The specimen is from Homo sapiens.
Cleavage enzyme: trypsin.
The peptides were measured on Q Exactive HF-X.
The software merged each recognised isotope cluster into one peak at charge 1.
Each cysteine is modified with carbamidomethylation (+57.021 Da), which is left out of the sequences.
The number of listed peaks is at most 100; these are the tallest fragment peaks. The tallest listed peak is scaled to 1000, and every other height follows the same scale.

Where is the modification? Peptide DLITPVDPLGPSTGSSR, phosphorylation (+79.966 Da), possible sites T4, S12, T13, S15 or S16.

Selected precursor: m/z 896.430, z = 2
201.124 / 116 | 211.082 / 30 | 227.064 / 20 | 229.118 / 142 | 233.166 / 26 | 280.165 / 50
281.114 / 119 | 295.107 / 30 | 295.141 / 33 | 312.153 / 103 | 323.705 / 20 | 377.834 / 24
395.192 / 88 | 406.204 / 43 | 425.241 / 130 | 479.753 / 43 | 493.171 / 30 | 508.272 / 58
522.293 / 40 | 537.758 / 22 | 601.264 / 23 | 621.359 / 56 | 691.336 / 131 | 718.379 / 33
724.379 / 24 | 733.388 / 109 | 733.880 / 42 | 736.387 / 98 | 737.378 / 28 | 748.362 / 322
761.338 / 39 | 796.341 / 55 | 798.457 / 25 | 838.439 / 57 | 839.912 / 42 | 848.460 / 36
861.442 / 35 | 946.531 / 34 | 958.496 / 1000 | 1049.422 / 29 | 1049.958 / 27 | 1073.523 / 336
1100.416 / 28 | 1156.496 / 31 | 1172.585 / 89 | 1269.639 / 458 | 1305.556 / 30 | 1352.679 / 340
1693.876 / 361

The location is T4: DLIT[Phospho]PVDPLGPSTGSSR. The ion evidence from y10 at 958.496, y11 at 1073.523 and y13 at 1269.639 matches a modified T4 and not a modification on S12. Modification at T4 explains y10 at 958.496, y11 at 1073.523 and y13 at 1269.639; modification at T13 does not. Agreement with y10 at 958.496, y11 at 1073.523 and y13 at 1269.639 is found for T4 but not for S15.

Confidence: confident, 99%
Ions assigned: 201.124 (a2); 229.118 (b2); 295.107 (int. IT[Phospho]); 312.153 (int. PVD); 406.204 (y4); 425.241 (b4-H3PO4); 479.753 (y10^2); 493.171 (int. T[Phospho]PVD); 522.293 (b5-H3PO4); 621.359 (b6-H3PO4); 691.336 (y7); 733.388 (y15-H3PO4^2); 736.387 (b7-H3PO4); 748.362 (y8); 861.442 (y9); 946.531 (b9-H3PO4); 958.496 (y10); 1073.523 (y11); 1172.585 (y12); 1269.639 (y13); 1352.679 (y14-H3PO4)